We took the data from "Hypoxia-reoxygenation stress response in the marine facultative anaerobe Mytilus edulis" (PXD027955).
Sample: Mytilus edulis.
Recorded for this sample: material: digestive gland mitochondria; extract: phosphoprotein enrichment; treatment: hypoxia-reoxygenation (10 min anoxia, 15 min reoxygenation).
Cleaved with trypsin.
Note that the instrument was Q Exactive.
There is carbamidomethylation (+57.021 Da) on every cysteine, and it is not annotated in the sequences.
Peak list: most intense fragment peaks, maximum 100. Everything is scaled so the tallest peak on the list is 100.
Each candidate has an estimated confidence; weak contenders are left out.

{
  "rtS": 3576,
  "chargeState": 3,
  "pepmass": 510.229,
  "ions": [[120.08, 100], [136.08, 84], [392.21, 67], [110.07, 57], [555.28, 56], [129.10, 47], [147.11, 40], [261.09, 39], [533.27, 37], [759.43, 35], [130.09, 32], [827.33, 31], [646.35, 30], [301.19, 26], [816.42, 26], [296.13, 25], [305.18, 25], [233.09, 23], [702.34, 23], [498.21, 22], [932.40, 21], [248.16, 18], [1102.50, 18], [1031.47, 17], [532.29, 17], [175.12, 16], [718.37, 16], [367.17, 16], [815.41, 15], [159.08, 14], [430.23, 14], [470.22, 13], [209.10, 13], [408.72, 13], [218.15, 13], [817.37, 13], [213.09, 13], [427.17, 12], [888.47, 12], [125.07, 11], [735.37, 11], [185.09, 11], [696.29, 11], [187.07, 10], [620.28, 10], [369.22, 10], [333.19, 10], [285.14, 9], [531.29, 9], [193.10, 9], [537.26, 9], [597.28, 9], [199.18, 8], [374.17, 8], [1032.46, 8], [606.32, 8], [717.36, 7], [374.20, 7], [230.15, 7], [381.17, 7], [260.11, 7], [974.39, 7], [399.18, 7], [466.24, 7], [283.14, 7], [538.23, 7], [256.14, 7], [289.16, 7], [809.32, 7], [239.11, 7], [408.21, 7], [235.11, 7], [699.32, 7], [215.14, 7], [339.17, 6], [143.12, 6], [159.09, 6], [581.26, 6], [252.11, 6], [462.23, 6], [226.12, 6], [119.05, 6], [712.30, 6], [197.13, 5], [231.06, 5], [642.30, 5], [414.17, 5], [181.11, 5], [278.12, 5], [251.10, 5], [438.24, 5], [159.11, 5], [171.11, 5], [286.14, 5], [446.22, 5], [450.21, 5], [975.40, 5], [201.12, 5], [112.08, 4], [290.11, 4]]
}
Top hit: MGTHAVDDFYSGTK
ID confidence: 0.99
Modifications: none
Molecular formula: C66H97N17O23S
Intensity explained: 57%
Backbone bonds with an ion: 12 of 13
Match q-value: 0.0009
Precursor neutral mass: 1527.665 Da
Termini: one end was not made by the enzyme
Marked peaks:
147.11 y(1)
248.16 y(2)
305.18 y(3)
392.21 y(4)
555.28 y(5)
702.34 y(6)
817.37 y(7)
932.40 y(8)
1031.47 y(9)
1102.50 y(10)
620.28 y(11) 2+
699.32 y(13) 2+
290.11 b(3)
427.17 b(4)
498.21 b(5)
597.28 b(6)
712.30 b(7)
827.33 b(8)
414.17 b(8) 2+
129.10 y(1)-H2O
130.09 y(1)-NH3
230.15 y(2)-H2O
374.20 y(4)-H2O
537.26 y(5)-H2O
809.32 b(8)-H2O
399.18 a(4)
470.22 a(5)
143.12 int. AV-CO
159.08 int. GT
171.11 int. AV
181.11 int. HA-CO
209.10 int. HA
231.06 int. DD
239.11 int. TH
251.10 int. YS
278.12 int. GTH-H2O
296.13 int. GTH
367.17 int. GTHA
110.07 imm H
120.08 imm F
136.08 imm Y